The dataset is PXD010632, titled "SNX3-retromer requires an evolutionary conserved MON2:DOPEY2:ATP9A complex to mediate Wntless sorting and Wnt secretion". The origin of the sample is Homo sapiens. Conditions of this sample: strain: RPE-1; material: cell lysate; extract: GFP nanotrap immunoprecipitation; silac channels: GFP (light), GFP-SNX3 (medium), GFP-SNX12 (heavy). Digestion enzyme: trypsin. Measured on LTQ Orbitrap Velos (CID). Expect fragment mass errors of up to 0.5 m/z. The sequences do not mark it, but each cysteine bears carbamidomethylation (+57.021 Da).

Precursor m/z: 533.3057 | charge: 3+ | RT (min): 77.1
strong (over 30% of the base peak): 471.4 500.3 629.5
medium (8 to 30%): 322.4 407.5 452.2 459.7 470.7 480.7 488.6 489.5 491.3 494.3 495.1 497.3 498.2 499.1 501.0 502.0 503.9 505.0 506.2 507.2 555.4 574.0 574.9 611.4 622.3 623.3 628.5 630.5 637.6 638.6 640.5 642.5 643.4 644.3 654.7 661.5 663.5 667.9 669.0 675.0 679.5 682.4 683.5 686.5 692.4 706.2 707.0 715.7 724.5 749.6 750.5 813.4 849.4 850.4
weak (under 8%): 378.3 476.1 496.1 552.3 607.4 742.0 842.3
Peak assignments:
506.2	y4
643.4	y5 +H
813.4	y7 +GL
407.5	y7^2+
574.0	y10^2+ +VAY
471.4	y12^3+ +HQ
500.3	y13^3+ +S
452.2	b4
622.3	b6 +VA
842.3	b8 +YG
611.4	b11^2+ +LHE
667.9	b12^2+ +L
724.5	b13^2+ +L
Potential peptides:
* VSHQVAYGLHELLK(+4), probability 99%
PTMs: a SILAC label on K14
Chemical formula: C73H112[2H]4N20O20
Monoisotopic mass: 1596.8926 Da
Explained intensity: 34%
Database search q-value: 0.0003
Species: Homo sapiens
Stretches of unproven order: H3-Q4, V5-A6